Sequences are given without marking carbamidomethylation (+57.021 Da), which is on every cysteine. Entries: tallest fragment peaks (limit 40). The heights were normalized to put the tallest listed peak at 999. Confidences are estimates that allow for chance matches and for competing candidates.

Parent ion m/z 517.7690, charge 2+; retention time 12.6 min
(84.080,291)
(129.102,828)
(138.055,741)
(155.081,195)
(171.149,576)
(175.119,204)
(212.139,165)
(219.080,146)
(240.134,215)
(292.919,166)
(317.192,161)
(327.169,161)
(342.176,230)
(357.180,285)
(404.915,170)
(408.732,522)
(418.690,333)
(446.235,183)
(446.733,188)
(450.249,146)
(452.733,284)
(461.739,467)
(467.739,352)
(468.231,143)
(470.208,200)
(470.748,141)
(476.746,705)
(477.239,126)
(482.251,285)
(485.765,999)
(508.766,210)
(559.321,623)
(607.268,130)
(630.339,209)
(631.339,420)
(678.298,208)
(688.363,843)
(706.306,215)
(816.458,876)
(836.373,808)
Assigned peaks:
| m/z | ion |
|---|---|
| 175.12 | y1 +R |
| 317.19 | y3 +AA |
| 446.24 | y4 +E |
| 559.32 | y5 +L |
| 688.36 | y6 +E |
| 816.46 | y7 +K |
| 408.73 | y7(2+) |
| 482.25 | y8(2+) +M(+15.99) |
| 219.08 | b2 +AM(+15.99) |
| 450.25 | y8-CH4SO(2+) |
| 155.08 | b2-CH4SO |
| 508.77 | p-H2O(2+) |
| 84.08 | imm. K-NH3 |
Best match: AM(+15.99)KELEAAR
Probability: 99%
Not ruled out: none
From protein: K(+) efflux antiporter 2 (KIW84_045189, A0A9D4XHX9) | Species: Pisum sativum | Precursor neutral mass: 1033.523 Da | Residues the ladder does not order: none

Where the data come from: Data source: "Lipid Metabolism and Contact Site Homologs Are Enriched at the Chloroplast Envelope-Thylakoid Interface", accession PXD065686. The sample analysed here came from Lathyrus oleraceus. Enzymatic digestion was performed using trypsin. Run on Orbitrap Eclipse.